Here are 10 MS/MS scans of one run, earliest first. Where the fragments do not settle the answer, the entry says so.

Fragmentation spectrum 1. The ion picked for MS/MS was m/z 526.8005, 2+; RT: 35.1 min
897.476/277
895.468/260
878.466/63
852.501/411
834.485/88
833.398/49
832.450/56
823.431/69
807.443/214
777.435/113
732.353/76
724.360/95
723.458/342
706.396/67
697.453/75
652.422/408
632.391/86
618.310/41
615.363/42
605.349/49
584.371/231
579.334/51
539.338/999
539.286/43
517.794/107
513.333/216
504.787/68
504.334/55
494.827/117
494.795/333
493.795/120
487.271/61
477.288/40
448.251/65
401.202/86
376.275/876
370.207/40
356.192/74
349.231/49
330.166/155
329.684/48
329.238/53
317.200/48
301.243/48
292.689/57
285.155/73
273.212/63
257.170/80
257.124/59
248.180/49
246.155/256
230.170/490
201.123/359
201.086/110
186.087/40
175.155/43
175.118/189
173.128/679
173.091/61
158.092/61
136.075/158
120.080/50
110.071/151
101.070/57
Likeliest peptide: unidentified

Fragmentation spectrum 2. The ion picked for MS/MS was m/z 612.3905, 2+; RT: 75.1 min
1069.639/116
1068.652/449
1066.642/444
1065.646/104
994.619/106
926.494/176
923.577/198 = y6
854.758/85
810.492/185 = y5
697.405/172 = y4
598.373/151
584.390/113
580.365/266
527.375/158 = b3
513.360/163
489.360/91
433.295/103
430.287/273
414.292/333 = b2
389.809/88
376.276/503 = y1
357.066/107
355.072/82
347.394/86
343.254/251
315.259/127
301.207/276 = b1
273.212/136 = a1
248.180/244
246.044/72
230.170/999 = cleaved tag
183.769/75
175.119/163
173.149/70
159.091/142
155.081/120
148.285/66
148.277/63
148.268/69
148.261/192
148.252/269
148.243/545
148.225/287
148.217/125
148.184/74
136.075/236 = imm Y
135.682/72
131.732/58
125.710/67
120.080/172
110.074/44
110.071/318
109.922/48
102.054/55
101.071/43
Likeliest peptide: [+229.1629]-ALLGTYK[+229.1629]
Confidence: medium, 80%
Close rivals: other, very low, 20%

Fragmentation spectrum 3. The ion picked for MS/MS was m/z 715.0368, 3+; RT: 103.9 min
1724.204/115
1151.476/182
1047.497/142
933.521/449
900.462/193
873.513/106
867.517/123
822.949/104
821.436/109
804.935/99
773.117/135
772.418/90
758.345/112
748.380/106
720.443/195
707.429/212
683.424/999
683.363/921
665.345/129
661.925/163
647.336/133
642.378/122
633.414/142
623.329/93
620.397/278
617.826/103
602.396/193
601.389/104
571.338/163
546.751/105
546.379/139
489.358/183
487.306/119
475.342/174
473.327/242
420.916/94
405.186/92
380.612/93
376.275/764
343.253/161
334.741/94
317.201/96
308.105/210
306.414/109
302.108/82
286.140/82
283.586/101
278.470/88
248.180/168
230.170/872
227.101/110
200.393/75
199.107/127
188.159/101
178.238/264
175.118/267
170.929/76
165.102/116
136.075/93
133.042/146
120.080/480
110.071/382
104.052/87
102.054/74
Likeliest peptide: no peptide assigned
Part of the spectrum fits: [+229.1629]-GISC[+57.0215]M[+15.9949]NTTVPESPFK[+229.1629] (3+, m/z 714.70): 376.275 [y1] | 487.306 [b3] | 620.397 [y3] | 647.336 [b4] | 707.429 [y4] | 933.521 [y6]

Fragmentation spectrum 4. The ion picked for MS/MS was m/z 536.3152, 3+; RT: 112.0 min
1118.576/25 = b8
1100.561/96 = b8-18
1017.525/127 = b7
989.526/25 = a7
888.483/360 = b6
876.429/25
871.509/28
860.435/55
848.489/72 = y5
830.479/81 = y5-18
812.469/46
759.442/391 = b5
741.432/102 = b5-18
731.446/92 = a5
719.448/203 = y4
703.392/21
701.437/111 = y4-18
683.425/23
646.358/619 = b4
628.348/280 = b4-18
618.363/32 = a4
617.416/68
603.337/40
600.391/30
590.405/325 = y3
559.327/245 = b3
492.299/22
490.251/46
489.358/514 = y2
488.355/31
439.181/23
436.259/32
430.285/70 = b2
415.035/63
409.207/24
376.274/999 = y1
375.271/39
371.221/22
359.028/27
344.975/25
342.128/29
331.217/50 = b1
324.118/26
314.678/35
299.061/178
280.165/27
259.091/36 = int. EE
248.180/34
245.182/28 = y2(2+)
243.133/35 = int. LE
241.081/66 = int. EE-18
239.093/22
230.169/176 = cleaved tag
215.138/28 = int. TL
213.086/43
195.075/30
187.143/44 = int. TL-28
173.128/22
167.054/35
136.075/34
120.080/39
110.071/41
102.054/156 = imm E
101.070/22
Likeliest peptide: [+229.1629]-TVESLEETLK[+229.1629]
Confidence: high, 99%

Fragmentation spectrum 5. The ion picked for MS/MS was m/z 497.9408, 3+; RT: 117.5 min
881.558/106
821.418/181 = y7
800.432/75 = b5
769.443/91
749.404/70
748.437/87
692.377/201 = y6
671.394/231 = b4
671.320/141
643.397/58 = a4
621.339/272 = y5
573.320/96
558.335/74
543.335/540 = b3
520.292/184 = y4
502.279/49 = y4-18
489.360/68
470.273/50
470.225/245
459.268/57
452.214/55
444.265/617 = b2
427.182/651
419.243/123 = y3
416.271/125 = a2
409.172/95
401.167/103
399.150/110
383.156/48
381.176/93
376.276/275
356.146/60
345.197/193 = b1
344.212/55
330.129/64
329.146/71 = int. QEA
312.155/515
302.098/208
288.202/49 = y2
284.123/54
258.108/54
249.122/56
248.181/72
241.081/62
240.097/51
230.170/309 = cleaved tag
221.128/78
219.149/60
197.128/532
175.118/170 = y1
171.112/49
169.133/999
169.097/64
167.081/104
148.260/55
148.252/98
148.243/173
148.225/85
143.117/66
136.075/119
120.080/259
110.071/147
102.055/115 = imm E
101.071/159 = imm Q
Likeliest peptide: [+229.1629]-DVVQEATTMLR
Confidence: high, 99%

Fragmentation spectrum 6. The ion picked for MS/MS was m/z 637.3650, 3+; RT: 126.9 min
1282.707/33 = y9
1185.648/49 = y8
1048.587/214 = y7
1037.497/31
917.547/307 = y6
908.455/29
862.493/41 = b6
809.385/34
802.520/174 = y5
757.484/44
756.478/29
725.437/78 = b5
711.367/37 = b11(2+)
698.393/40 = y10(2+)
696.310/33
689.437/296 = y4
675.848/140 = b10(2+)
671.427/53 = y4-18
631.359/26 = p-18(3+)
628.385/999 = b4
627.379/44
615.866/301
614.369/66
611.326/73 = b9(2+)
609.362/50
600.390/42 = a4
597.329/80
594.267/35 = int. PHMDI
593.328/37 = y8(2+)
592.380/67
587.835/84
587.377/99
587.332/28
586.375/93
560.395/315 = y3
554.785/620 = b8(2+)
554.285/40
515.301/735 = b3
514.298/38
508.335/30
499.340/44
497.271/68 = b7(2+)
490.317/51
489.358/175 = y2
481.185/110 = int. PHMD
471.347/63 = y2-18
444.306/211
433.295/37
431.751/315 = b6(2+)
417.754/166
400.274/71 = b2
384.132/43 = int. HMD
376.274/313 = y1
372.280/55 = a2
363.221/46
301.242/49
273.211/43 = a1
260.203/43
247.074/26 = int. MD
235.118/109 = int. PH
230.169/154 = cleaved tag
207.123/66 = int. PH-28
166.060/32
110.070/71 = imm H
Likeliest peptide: [+229.1629]-AVDIPHMDIEALK[+229.1629]
Confidence: high, 99%

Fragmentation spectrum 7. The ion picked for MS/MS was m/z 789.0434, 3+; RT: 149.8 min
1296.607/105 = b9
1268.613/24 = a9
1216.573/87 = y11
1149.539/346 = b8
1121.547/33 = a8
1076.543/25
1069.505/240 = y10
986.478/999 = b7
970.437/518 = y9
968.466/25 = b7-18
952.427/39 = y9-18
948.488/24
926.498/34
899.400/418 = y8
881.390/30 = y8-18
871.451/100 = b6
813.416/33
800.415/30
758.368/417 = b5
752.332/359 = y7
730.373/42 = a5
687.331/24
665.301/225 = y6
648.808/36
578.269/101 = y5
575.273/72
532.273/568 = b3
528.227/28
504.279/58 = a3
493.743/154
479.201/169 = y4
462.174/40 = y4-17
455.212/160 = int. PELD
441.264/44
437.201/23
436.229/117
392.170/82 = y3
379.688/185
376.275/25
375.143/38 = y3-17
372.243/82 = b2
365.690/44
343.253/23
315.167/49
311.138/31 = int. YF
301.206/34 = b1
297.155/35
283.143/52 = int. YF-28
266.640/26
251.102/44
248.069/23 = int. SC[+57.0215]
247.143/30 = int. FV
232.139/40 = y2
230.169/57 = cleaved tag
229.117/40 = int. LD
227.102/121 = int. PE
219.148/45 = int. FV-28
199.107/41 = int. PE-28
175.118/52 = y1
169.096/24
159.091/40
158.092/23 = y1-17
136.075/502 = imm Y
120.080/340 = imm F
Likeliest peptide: [+229.1629]-AAC[+57.0215]PELDYFVAFSSVSC[+57.0215]GR
Confidence: high, 99%

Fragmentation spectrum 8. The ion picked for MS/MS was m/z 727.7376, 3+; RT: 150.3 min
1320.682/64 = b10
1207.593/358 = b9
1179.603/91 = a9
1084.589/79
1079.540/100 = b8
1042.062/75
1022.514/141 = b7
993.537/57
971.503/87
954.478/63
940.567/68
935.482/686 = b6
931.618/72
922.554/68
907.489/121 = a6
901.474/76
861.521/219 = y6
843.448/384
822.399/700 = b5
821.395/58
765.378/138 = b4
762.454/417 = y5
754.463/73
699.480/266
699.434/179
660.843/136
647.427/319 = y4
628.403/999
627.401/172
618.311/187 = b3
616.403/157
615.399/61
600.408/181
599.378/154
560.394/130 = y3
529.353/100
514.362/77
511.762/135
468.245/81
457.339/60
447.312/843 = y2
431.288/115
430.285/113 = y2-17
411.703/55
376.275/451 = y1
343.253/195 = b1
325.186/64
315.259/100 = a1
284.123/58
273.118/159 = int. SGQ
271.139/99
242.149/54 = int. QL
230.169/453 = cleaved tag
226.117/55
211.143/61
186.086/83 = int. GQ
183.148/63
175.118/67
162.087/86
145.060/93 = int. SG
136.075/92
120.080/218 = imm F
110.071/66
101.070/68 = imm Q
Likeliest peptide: [+229.1629]-LC[+57.0215]DFGISGQLVDSIAK[+229.1629]
Confidence: high, 99%

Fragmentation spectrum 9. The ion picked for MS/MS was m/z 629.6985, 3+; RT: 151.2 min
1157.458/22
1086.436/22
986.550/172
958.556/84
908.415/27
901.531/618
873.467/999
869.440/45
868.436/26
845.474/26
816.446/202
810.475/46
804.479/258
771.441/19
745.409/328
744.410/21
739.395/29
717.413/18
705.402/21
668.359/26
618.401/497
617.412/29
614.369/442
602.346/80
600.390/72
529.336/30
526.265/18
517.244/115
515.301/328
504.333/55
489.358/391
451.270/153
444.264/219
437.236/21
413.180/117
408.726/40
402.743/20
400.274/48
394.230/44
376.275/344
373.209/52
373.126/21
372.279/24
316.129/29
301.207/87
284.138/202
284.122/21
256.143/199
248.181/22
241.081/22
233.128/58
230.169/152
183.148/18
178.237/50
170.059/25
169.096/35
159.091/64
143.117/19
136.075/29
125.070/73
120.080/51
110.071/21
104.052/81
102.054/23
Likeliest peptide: no reliable match

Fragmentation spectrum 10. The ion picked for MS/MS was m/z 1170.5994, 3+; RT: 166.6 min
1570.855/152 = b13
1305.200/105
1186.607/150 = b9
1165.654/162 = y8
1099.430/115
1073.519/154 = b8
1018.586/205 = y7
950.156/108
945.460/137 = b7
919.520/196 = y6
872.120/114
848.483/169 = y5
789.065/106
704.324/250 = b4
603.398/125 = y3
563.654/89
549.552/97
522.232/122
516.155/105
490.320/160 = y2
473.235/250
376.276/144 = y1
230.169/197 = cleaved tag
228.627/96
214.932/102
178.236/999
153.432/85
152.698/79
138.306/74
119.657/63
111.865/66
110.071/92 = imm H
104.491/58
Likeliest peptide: [+229.1629]-AC[+57.0215]QDLGAQLLSLASYEEEHFVANMLNK[+229.1629]
Confidence: fairly high, 90%

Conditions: This one is from Felis catus. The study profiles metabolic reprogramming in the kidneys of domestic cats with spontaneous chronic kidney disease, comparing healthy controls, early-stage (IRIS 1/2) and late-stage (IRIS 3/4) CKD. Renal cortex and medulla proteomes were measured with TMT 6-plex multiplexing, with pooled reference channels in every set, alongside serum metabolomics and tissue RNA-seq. The sample: material: kidney cortex. Protein digestion was performed with trypsin. Instrument: Orbitrap Fusion Lumos.